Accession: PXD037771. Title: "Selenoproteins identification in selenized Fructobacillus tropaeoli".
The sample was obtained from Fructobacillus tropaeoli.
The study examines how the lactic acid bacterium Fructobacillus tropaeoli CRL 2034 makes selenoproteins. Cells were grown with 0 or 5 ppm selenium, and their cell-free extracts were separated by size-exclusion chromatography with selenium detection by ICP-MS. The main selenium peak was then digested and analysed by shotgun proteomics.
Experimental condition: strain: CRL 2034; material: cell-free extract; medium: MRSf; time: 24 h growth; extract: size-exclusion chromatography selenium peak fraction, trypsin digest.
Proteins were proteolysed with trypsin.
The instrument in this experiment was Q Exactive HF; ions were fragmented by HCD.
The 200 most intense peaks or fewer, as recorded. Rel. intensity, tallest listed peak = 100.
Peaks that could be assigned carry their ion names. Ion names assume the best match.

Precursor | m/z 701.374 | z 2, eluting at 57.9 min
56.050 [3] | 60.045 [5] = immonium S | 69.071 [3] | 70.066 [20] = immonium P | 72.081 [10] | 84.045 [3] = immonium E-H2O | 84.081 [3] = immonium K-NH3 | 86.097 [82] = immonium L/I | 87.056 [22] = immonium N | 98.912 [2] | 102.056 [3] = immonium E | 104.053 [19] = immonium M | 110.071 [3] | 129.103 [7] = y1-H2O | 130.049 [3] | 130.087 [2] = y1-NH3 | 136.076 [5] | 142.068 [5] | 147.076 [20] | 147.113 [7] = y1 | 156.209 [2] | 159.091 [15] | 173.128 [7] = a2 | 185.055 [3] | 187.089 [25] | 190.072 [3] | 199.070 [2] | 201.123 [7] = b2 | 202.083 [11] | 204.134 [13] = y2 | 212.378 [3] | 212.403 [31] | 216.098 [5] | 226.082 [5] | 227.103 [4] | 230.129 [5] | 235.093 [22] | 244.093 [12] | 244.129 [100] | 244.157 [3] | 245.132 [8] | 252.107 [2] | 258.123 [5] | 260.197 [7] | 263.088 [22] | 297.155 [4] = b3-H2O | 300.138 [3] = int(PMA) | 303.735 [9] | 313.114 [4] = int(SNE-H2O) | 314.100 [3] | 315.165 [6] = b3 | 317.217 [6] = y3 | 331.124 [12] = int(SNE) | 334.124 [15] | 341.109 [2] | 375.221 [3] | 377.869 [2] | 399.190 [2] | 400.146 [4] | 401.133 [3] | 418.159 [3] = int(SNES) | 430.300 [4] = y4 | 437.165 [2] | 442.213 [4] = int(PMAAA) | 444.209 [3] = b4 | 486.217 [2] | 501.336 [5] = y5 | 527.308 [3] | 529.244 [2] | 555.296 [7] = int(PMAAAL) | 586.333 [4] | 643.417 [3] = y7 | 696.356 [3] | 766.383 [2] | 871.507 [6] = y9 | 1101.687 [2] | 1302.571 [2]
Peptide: ISNESPMAAALLGK (99%)
Mods: none; Calculated mass: 1400.7334 Da; Explained intensity: 39%; Backbone bonds with an ion: 10 of 13; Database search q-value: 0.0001; Protein match: Transcription elongation factor GreA (greA, A0A3F3H8M5); Location: 122-135; Order taken from the database: I1-S2, P6-M7